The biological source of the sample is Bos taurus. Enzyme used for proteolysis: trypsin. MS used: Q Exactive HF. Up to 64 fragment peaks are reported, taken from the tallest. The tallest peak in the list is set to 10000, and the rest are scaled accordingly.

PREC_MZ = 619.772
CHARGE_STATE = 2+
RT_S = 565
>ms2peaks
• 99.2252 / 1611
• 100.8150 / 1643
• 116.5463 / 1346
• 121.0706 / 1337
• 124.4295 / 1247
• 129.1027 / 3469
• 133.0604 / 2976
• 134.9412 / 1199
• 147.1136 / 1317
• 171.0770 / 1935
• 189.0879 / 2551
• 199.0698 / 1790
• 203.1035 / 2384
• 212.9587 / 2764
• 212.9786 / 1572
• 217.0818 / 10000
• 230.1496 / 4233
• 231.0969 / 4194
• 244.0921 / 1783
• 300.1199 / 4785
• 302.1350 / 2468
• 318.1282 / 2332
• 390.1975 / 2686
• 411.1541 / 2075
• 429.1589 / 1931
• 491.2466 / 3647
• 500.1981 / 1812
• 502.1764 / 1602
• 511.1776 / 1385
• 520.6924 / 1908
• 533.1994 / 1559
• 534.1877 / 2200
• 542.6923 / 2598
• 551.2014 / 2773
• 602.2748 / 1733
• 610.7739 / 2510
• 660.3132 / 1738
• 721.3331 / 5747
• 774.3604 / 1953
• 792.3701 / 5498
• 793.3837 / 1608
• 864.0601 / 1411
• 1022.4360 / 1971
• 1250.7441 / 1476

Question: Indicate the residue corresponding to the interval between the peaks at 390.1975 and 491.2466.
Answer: Observed 101.0491, residue mass 101.0477, matched to threonine (T).

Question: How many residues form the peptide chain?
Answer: Number of residues: 11.

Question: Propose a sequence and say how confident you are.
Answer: TDTEATETKEN
Assignment confidence: 0.99
Alternatives: none found

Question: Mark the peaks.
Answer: {"y1+": 133.0604, "y3+": 390.1975, "y4+": 491.2466, "y6+": 721.3331, "y7+": 792.3701, "b2+": 217.0818, "b3+": 318.1282, "y2-H2O+": 244.0921, "y5-H2O+": 602.2748, "y5-NH3++": 302.1350, "y7-H2O+": 774.3604, "b2-H2O+": 199.0698, "b3-H2O+": 300.1199, "b4-H2O+": 429.1589, "b5-H2O+": 500.1981, "a2+": 189.0879, "int(TE-CO)": 203.1035, "int(TK)": 230.1496, "int(TE)": 231.0969}